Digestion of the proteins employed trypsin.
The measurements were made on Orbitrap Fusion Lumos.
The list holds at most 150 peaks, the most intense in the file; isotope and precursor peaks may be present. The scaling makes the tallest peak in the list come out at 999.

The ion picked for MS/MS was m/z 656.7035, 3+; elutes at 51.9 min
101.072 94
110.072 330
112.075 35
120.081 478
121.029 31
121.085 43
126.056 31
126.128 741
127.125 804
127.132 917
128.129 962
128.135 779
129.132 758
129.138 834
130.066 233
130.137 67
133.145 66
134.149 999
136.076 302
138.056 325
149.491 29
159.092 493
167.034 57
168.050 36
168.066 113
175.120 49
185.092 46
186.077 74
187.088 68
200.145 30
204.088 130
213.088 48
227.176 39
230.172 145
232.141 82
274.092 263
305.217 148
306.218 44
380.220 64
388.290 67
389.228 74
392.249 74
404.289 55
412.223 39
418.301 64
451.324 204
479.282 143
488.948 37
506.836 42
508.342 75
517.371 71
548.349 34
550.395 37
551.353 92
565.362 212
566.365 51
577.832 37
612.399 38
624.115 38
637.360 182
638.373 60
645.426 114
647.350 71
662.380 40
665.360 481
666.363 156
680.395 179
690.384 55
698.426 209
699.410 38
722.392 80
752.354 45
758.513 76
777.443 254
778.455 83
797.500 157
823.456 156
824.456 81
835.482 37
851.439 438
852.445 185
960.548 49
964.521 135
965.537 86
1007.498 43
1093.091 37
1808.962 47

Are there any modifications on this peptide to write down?
Yes, record a TMTpro tag on the N-terminus and a TMTpro tag on K12.

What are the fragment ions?
reporter = 134.15; reporter = 128.13; reporter = 127.13; reporter = 129.14; reporter = 127.13; reporter = 128.14; reporter = 129.13; reporter = 126.13; imm. W = 159.09; b3 = 665.36; b4 = 851.44; y5 = 777.44; y3 = 565.36; y1 = 451.32; b4 13C = 852.45; a3 = 637.36; y4 = 680.40; b3 13C = 666.36; tag ion = 305.22; b2 = 479.28; b5 = 964.52; y2 = 508.34; b1 = 392.25; y5²⁺ = 389.23; b3-H2O = 647.35; reporter = 130.14; reporter = 133.15; y5-H2O²⁺ = 380.22; y3 13C = 566.37; tag ion 13C = 306.22; y4-H2O = 662.38

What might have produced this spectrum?
(tmtpro)-SSWWIINPDGGK(tmtpro)
Conf.: confident, 99%
Not ruled out: nothing close